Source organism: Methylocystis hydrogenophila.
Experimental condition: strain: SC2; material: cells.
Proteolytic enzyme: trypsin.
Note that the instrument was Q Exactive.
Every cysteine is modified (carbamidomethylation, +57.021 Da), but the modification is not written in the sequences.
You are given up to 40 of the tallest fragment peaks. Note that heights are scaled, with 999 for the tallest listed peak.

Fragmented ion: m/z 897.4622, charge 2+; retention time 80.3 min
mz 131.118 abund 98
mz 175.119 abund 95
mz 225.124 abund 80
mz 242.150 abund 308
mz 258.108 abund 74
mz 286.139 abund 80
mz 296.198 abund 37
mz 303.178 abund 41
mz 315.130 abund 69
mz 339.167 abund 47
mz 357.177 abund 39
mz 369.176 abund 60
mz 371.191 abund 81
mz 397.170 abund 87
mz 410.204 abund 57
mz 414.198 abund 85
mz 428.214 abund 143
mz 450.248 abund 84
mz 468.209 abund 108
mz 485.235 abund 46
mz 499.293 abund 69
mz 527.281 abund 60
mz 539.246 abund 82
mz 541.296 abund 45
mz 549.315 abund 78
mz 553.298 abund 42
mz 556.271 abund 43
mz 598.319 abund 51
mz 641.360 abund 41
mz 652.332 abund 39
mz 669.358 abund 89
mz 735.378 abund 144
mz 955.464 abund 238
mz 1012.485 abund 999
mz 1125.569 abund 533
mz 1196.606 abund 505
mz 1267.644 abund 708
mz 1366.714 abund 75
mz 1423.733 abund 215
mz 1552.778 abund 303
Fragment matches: {"175.119": "y1 +R", "303.178": "y2 +Q", "450.248": "y3 +F", "549.315": "y4 +V", "735.378": "y6 +GE", "955.464": "y8 +GY", "1012.485": "y9 +G", "1125.569": "y10 +L", "1196.606": "y11 +A", "1267.644": "y12 +A", "1366.714": "y13 +V", "1423.733": "y14 +G", "1552.778": "y15 +E", "242.150": "b2 +IQ", "371.191": "b3 +E", "428.214": "b4 +G", "527.281": "b5 +V", "598.319": "b6 +A", "669.358": "b7 +A", "225.124": "b2-NH3", "410.204": "b4-H2O", "652.332": "b7-NH3", "641.360": "a7", "258.108": "internal-QE", "286.139": "internal-EGV", "315.130": "internal-QEG", "357.177": "internal-EGVA", "414.198": "internal-QEGV"}
Peptide: IQEGVAALGGYGEVFQR
Reliability: very strong, 99%
Not ruled out: none close
Molecular formula: C80H124N22O25; Precursor error: -0.5 ppm; Intensity explained: 87%; Backbone bonds with an ion: 13 of 16; Measured neutral mass: 1792.910 Da